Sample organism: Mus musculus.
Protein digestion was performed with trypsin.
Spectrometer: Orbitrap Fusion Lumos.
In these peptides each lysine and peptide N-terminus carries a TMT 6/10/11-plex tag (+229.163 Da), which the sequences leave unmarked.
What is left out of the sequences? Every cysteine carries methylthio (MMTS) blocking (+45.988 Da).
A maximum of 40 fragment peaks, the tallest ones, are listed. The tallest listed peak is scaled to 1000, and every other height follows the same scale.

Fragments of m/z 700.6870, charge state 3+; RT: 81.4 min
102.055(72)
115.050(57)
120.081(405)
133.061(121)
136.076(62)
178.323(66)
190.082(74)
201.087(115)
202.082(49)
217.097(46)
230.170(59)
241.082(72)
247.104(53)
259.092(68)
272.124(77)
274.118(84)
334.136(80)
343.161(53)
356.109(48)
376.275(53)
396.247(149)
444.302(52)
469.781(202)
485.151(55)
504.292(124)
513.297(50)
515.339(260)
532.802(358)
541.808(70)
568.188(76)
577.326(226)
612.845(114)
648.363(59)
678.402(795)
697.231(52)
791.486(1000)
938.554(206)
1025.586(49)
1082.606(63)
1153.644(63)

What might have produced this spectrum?
TLAYLFSGAAAAAEAESGGGG (prob. 99%)

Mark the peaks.
133.06 y2 | 190.08 y3 | 247.10 y4 | 334.14 y5 | 444.30 b2 | 515.34 b3 | 678.40 b4 | 791.49 b5 | 938.55 b6 | 1025.59 b7 | 1082.61 b8 | 1153.64 b9 | 115.05 y2-H2O | 201.09 int. AE | 202.08 int. SGG | 272.12 int. AAE | 343.16 int. AAAE | 102.06 immonium E | 120.08 immonium F | 136.08 immonium Y | 230.17 intact tag

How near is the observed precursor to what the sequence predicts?
The computed m/z is 700.6864; the error is therefore +0.8 ppm.

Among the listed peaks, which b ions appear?
b2, b3, b4, b5, b6, b7, b8 and b9.

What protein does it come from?
Myosin-1 (Myh1, Q5SX40), residues 619 to 639.

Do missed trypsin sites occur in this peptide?
No.